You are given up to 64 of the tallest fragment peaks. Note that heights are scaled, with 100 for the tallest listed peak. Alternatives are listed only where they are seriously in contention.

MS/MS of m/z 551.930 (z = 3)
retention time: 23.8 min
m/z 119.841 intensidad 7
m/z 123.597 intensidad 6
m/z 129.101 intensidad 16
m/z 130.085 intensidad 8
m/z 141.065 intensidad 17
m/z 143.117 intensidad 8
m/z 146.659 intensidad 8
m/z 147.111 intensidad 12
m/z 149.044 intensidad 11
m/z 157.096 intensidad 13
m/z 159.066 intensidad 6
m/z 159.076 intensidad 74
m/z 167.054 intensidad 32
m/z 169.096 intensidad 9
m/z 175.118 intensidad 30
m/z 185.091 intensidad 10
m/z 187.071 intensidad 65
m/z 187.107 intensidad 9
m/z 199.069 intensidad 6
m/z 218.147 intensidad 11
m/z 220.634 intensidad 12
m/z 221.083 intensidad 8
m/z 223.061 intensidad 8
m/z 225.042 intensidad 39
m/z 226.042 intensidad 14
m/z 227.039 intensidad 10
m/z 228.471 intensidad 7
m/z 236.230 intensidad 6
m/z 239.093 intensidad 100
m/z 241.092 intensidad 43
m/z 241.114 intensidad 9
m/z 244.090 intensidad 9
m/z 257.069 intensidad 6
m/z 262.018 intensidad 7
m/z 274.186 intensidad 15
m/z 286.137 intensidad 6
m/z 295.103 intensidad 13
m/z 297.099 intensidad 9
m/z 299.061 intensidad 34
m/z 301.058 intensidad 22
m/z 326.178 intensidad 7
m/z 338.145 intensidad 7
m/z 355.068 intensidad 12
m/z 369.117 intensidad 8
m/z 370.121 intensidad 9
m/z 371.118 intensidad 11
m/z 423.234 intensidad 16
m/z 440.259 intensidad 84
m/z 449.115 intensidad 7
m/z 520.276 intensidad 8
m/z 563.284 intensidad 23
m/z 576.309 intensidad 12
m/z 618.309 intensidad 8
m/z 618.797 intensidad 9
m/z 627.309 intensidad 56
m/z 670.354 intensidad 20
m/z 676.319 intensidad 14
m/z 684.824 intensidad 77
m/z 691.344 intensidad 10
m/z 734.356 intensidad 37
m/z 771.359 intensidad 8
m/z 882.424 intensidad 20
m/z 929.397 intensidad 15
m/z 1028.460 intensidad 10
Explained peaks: 175.118 (y1), 440.259 (y4), 220.634 (y4^2), 670.354 (y6), 882.424 (y8), 563.284 (y10^2), 627.309 (y11^2), 684.824 (y12^2), 734.356 (y13^2), 187.071 (b2), 286.137 (b3), 326.178 (y3-NH3), 423.234 (y4-NH3), 618.309 (y11-H2O^2), 618.797 (y11-NH3^2), 676.319 (y12-NH3^2), 159.076 (a2), 169.096 (PA internal), 244.090 (DQ internal)
Possible sequences: {"DAVDQSRPDTEPPAR": 0.99}
Share of listed intensity explained: 47%
Bond coverage: 8 of 14
Protein: Nucleoside triphosphate pyrophosphohydrolase (mazG, A0A0K2G994)
Protein positions: 185-199

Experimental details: Sample from Nitrospira moscoviensis. Digestion: trypsin. Mass spectrometer: Q Exactive.